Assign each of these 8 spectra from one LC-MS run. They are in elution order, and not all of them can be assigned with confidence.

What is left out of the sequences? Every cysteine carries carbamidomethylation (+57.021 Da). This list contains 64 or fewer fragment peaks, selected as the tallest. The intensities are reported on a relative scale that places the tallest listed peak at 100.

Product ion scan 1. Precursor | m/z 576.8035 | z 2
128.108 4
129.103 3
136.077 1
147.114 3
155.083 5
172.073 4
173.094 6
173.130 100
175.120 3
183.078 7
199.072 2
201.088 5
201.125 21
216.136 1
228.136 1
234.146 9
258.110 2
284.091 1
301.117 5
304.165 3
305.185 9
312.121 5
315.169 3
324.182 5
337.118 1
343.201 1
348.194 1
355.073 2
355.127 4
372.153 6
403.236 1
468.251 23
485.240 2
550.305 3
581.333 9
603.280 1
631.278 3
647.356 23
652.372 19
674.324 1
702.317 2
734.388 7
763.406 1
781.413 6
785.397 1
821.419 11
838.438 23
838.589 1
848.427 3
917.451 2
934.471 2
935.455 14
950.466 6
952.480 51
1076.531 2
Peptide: SINGEAIYASK - confident
Mods: none
Calculated mass: 1151.5823 Da
Error: +8.8 ppm
Intensity explained: 77%
Cleavages seen: 9 of 10
Species: Homo sapiens
Assignments:
- y1, 147.114
- y2, 234.146
- y3, 305.185
- y4, 468.251
- y5, 581.333
- y6, 652.372
- y7, 781.413
- y8, 838.438
- y9, 952.480
- b2, 201.125
- b3, 315.169
- b8, 848.427
- y1-H2O, 129.103
- y2-H2O, 216.136
- y7-H2O, 763.406
- y9-H2O, 934.471
- y9-NH3, 935.455
- a2, 173.130
- internal-NG, 172.073
- internal-EA-CO, 173.094
- internal-EA-H2O, 183.078
- internal-EA, 201.088
- internal-IN, 228.136
- internal-GEA, 258.110
- internal-NGE, 301.117
- internal-AIY, 348.194
- internal-NGEA, 372.153
- Y immonium, 136.077

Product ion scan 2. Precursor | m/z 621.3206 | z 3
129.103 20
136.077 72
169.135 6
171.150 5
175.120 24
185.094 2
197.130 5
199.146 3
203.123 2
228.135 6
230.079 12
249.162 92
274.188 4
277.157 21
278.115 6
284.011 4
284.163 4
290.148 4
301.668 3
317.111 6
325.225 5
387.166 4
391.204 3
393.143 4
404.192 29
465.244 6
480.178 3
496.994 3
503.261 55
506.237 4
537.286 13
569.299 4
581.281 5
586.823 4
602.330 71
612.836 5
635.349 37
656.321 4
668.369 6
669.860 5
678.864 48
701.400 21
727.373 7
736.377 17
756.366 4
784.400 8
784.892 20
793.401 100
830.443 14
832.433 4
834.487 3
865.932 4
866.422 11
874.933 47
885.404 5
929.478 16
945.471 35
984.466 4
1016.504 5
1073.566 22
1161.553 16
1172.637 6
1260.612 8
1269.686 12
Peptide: LYNDSPVKDEVVVNDR - confident
Mods: none
Calculated mass: 1860.9218 Da
Error: +9.8 ppm
Intensity explained: 90%
Cleavages seen: 15 of 15
Species: Homo sapiens
Assignments:
- y1, 175.120
- y2, 290.148
- y3, 404.192
- y4, 503.261
- y5, 602.330
- y5^2, 301.668
- y6, 701.400
- y7, 830.443
- y8, 945.471
- y9, 1073.566
- y9^2, 537.286
- y10, 1172.637
- y10^2, 586.823
- y11, 1269.686
- y11^2, 635.349
- y12^2, 678.864
- y13^2, 736.377
- y14^2, 793.401
- y15^2, 874.933
- b2, 277.157
- b3, 391.204
- b10, 1161.553
- b10^2, 581.281
- b11, 1260.612
- y3-NH3, 387.166
- y12-H2O^2, 669.860
- y13-H2O^2, 727.373
- y14-H2O^2, 784.400
- y14-NH3^2, 784.892
- y15-H2O^2, 865.932
- y15-NH3^2, 866.422
- a2, 249.162
- internal-PV-CO, 169.135
- internal-VV-CO, 171.150
- internal-SP, 185.094
- internal-PV, 197.130
- internal-VV, 199.146
- internal-ND, 230.079
- internal-YN, 278.115
- internal-SPV, 284.163
- internal-NDS, 317.111
- internal-PVK, 325.225
- internal-YND, 393.143
- internal-YNDS, 480.178
- internal-PVKDE, 569.299
- internal-PVKDEV, 668.369
- Y immonium, 136.077

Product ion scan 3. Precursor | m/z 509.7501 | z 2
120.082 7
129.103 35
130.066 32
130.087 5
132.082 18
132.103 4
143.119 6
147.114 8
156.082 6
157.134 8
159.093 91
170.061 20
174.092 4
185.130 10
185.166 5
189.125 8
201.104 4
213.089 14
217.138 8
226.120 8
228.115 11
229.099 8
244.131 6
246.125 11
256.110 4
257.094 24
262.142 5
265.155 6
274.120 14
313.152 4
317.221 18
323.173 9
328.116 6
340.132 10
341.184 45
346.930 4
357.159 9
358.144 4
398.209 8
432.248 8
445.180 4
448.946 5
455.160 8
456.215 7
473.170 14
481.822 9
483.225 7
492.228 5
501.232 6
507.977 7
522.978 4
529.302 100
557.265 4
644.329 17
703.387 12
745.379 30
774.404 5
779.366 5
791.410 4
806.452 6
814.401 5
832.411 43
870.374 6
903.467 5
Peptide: WSTDPDKGL - confident
Mods: none
Calculated mass: 1017.4767 Da
Error: +8.8 ppm
Intensity explained: 56%
Cleavages seen: 8 of 8
Species: Homo sapiens
Assignments:
- y1, 132.103
- y2, 189.125
- y3, 317.221
- y4, 432.248
- y5, 529.302
- y5^2, 265.155
- y6, 644.329
- y7, 745.379
- y8, 832.411
- b2, 274.120
- y8-H2O, 814.401
- b2-H2O, 256.110
- b3-H2O, 357.159
- b8-NH3, 870.374
- a2, 246.125
- precursor-NH3^2, 501.232
- internal-DP, 213.089
- internal-DK, 244.131
- internal-DPD, 328.116
- internal-PDK, 341.184
- internal-PDKG, 398.209
- internal-DPDK, 456.215
- W immonium, 159.093

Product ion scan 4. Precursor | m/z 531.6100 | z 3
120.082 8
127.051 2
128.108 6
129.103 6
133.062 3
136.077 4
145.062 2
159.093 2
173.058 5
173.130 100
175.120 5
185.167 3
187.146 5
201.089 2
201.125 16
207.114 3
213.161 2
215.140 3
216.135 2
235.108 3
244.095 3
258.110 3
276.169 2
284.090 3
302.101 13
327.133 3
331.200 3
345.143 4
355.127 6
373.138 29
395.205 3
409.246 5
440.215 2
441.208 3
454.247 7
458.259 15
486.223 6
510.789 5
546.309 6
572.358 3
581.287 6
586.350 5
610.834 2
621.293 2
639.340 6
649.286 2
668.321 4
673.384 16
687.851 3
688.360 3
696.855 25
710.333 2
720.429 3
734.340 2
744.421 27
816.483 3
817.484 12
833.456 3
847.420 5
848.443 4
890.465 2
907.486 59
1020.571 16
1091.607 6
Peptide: SIN[+0.9840]GEAIYASKPWR - confident
Mods: deamidation on N3
Calculated mass: 1591.7995 Da
Error: +5.5 ppm
Intensity explained: 75%
Cleavages seen: 11 of 13
Species: Homo sapiens
Assignments:
- y1, 175.120
- y3, 458.259
- y4, 586.350
- y5, 673.384
- y6, 744.421
- y7, 907.486
- y7^2, 454.247
- y8, 1020.571
- y8^2, 510.789
- y9, 1091.607
- y9^2, 546.309
- y10^2, 610.834
- y11^2, 639.340
- y12^2, 696.855
- b2, 201.125
- y7-NH3, 890.465
- y12-H2O^2, 687.851
- a2, 173.130
- internal-N[+0.9840]G-CO, 145.062
- internal-N[+0.9840]G, 173.058
- internal-EA, 201.089
- internal-YA-CO, 207.114
- internal-SK, 216.135
- internal-YA, 235.108
- internal-GEA, 258.110
- internal-N[+0.9840]GE-H2O, 284.090
- internal-N[+0.9840]GE, 302.101
- internal-N[+0.9840]GEA, 373.138
- Y immonium, 136.077
- W immonium, 159.093

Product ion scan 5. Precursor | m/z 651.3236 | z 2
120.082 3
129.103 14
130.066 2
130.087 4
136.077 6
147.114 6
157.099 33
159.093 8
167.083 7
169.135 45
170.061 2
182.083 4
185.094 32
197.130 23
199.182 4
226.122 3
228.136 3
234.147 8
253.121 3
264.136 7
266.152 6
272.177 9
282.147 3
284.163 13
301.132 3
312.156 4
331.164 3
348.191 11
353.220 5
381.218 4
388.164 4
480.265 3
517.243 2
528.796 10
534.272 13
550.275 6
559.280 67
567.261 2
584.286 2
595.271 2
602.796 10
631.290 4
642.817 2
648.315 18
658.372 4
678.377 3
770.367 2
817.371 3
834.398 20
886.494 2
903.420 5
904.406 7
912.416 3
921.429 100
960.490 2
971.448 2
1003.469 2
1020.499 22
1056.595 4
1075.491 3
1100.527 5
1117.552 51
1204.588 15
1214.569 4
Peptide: PSPVSWNWNSK - confident
Mods: none
Calculated mass: 1300.6200 Da
Error: +9.7 ppm
Intensity explained: 87%
Cleavages seen: 10 of 10
Species: Homo sapiens
Assignments:
- y1, 147.114
- y2, 234.147
- y3, 348.191
- y4, 534.272
- y5, 648.315
- y6, 834.398
- y7, 921.429
- y8, 1020.499
- y9, 1117.552
- y9^2, 559.280
- y10, 1204.588
- y10^2, 602.796
- b2, 185.094
- b3, 282.147
- b4, 381.218
- y1-H2O, 129.103
- y1-NH3, 130.087
- y3-NH3, 331.164
- y4-NH3, 517.243
- y5-NH3, 631.290
- y6-NH3, 817.371
- y7-H2O, 903.420
- y7-NH3, 904.406
- y8-NH3, 1003.469
- y9-NH3, 1100.527
- y9-H2O^2, 550.275
- b2-H2O, 167.083
- b3-H2O, 264.136
- a2, 157.099
- a4, 353.220
- internal-PV-CO, 169.135
- internal-PV, 197.130
- internal-SPV-H2O, 266.152
- internal-SPV, 284.163
- internal-WN, 301.132
- internal-SWN, 388.164
- internal-PVSWN, 584.286
- internal-PVSWNW, 770.367
- W immonium, 159.093

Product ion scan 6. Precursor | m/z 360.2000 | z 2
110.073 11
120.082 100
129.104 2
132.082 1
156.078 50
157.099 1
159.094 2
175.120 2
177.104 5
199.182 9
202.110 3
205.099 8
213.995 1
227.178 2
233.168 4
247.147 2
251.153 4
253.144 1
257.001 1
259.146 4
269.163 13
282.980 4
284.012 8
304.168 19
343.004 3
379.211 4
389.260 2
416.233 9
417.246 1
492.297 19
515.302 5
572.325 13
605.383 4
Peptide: FGVFIH - confident
Mods: none
Calculated mass: 718.3802 Da
Error: +7.2 ppm
Intensity explained: 76%
Cleavages seen: 5 of 5
Species: Homo sapiens
Assignments:
- y1, 156.078
- y2, 269.163
- y3, 416.233
- y4, 515.302
- y5, 572.325
- b2, 205.099
- b3, 304.168
- y2-H2O, 251.153
- a2, 177.104
- internal-GV-CO, 129.104
- internal-GV, 157.099
- internal-VF, 247.147
- H immonium, 110.073
- F immonium, 120.082

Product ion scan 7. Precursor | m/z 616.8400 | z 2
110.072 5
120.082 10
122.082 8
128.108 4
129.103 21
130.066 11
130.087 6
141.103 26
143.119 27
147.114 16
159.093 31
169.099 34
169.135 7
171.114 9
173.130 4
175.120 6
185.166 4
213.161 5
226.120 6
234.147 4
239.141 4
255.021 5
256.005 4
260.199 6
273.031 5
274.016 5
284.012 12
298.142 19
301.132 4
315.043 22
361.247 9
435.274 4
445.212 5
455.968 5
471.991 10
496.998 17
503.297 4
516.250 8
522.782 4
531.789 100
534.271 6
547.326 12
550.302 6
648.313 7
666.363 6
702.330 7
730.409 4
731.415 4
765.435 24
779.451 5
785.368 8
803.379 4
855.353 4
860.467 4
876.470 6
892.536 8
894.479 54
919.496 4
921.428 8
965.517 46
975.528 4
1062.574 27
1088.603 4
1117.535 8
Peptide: AVPAEFAWTIK - confident
Mods: none
Calculated mass: 1231.6601 Da
Error: +4.3 ppm
Intensity explained: 66%
Cleavages seen: 8 of 10
Species: Homo sapiens
Assignments:
- y1, 147.114
- y2, 260.199
- y3, 361.247
- y4, 547.326
- y6, 765.435
- y7, 894.479
- y8, 965.517
- y9, 1062.574
- y9^2, 531.789
- b2, 171.114
- y1-H2O, 129.103
- y1-NH3, 130.087
- y7-H2O, 876.470
- y9-H2O^2, 522.782
- a2, 143.119
- internal-PA-CO, 141.103
- internal-PA, 169.099
- internal-PAE, 298.142
- internal-PAEF, 445.212
- internal-PAEFA, 516.250
- internal-PAEFAW, 702.330
- F immonium, 120.082
- W immonium, 159.093

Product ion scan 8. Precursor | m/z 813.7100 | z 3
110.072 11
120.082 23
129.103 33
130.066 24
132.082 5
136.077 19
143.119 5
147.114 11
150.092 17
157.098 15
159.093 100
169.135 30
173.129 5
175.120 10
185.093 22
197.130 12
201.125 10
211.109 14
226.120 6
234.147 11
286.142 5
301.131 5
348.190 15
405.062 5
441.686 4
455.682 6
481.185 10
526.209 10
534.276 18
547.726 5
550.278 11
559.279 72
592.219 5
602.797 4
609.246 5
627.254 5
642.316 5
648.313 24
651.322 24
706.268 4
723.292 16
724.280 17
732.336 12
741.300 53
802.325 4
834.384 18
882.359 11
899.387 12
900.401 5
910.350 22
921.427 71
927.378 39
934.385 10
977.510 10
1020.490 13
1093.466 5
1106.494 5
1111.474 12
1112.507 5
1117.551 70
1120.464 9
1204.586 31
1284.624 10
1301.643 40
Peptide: KHHEGFTN[+0.9840]WPSPVSWNWNSK - possible or KHHEGFTNWPSPVSWNWNSK as its M+1 isotope - unlikely
Species: Homo sapiens
Assignments (first sequence):
- y1, 147.114
- y2, 234.147
- y3, 348.190
- y4, 534.276
- y5, 648.313
- y7, 921.427
- y8, 1020.490
- y9, 1117.551
- y9^2, 559.279
- y10, 1204.586
- y10^2, 602.797
- y11, 1301.643
- y11^2, 651.322
- y1-H2O, 129.103
- y9-H2O^2, 550.278
- y11-NH3, 1284.624
- y11-H2O^2, 642.316
- b5-H2O^2, 286.142
- internal-PS-CO, 157.098
- internal-PV-CO, 169.135
- internal-PS, 185.093
- internal-PV, 197.130
- internal-WN, 301.131
- H immonium, 110.072
- F immonium, 120.082
- W immonium, 159.093

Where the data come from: organism=Homo sapiens. The fragmentation method was HCD.